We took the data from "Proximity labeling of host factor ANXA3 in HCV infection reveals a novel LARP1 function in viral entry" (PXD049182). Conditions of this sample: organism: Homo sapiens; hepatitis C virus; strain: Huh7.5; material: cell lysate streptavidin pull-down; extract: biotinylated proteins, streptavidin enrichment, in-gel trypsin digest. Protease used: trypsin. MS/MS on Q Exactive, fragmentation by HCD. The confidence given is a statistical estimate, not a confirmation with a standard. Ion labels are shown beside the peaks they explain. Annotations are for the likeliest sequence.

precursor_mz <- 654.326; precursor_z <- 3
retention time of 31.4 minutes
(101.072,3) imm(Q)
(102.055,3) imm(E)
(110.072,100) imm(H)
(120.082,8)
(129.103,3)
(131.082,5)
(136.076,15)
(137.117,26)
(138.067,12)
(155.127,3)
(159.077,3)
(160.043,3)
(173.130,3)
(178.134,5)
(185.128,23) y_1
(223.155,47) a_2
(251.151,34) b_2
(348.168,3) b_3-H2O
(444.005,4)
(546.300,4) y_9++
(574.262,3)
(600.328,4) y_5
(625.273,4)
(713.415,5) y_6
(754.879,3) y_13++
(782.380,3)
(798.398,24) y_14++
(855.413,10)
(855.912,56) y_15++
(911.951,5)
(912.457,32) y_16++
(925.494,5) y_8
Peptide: HLDSSSNER(+10)PDISSIQR(+10) 0.99
Elemental formula: C66[13C]12H129N19[15N]8O31
Calculated mass: 1959.9513 Da
Cleavages seen: 9 of 16
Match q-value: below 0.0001